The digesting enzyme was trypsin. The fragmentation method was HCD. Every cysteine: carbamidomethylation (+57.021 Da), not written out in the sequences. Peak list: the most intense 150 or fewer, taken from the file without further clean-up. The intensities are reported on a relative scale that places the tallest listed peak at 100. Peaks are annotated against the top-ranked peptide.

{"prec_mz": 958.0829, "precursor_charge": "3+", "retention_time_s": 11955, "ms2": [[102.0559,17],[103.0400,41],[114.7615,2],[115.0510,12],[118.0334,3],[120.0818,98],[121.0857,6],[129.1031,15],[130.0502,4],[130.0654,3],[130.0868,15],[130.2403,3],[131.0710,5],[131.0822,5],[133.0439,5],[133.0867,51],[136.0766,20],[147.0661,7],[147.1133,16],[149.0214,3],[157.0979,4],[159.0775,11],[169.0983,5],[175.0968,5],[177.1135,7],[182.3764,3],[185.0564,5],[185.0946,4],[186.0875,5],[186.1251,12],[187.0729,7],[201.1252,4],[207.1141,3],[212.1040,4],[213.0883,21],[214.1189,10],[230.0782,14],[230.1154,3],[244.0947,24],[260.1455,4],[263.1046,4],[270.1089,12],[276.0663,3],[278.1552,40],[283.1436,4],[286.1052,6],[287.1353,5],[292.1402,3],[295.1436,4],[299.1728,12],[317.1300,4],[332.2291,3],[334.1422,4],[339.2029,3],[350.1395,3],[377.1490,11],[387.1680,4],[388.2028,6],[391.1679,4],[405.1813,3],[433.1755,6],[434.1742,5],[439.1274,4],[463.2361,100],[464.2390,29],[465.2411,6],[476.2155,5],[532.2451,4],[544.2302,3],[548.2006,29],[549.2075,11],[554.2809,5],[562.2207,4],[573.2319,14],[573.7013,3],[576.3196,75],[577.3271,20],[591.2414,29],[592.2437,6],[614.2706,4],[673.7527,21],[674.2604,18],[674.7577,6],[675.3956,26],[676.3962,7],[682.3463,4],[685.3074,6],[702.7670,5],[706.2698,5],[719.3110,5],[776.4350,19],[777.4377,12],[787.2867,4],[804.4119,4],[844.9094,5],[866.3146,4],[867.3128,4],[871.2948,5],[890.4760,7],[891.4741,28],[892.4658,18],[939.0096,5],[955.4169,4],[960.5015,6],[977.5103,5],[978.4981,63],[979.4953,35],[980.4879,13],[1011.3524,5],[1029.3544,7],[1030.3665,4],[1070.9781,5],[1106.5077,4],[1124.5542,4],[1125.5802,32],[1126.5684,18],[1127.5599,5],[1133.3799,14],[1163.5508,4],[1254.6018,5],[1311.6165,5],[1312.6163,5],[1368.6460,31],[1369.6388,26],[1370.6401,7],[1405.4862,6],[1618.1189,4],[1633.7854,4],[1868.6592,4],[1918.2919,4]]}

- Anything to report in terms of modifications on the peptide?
  Yes. To report: deamidation on N19.

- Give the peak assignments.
  102.0559 -> immonium E | 115.0510 -> internal GG | 120.0818 -> immonium F | 121.0857 -> immonium F 13C | 129.1031 -> y1-18 | 130.0868 -> y1-17 | 131.0822 -> a2 | 133.0439 -> immonium C(cam) | 136.0766 -> immonium Y | 147.1133 -> y1 | 157.0979 -> internal VG | 159.0775 -> b2 | 185.0946 -> internal SP | 186.0875 -> internal GQ | 186.1251 -> internal NV-28 | 187.0729 -> internal GE | 201.1252 -> internal TV | 213.0883 -> internal PD | 214.1189 -> internal NV | 230.0782 -> internal DN | 244.0947 -> internal GGE | 260.1455 -> y2-18 | 263.1046 -> internal FD | 270.1089 -> internal PDG | 276.0663 -> internal DC | 278.1552 -> y2 | 299.1728 -> internal IGQ | 317.1300 -> internal GQM | 334.1422 -> internal GEF | 377.1490 -> internal FDN | 388.2028 -> y3-18 | 433.1755 -> internal PDGY | 439.1274 -> internal YDC | 463.2361 -> y4 | 464.2390 -> y4 13C | 465.2411 -> y4 13C2 | 476.2155 -> internal FDNV | 548.2006 -> internal PDGYD | 549.2075 -> internal PDGYD 13C | 554.2809 -> y10-18^2+ | 573.2319 -> b6-18 | 576.3196 -> y5 | 577.3271 -> y5 13C | 591.2414 -> b6 | 592.2437 -> b6 13C | 675.3956 -> y6 | 676.3962 -> y6 13C | 706.2698 -> b7 | 776.4350 -> y7 | 777.4377 -> y7 13C | 866.3146 -> b8 | 867.3128 -> b8 13C | 891.4741 -> y8 | 960.5015 -> y9-18 | 978.4981 -> y9 | 979.4953 -> y9 13C | 1011.3524 -> b9-18 | 1029.3544 -> b9 | 1030.3665 -> b9 13C | 1125.5802 -> y10 | 1254.6018 -> y11 | 1311.6165 -> y12 | 1312.6163 -> y12 13C | 1368.6460 -> y13 | 1369.6388 -> y13 13C | 1370.6401 -> y13 13C2 | 1405.4862 -> b12

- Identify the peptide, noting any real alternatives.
  ASPDGYDCYFDNVGGEFSN(+0.98)TVIGQMK 99%

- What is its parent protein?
  Prostaglandin reductase 1 (PTGR1, Q14914), residues 206 to 231.

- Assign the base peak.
  m/z: 463.2361 | Ion: y4 | Description: the last 4 residues (GQMK), charge 1+

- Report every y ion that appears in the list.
  y1, y2, y4, y5, y6, y7, y8, y9, y10, y11, y12 and y13.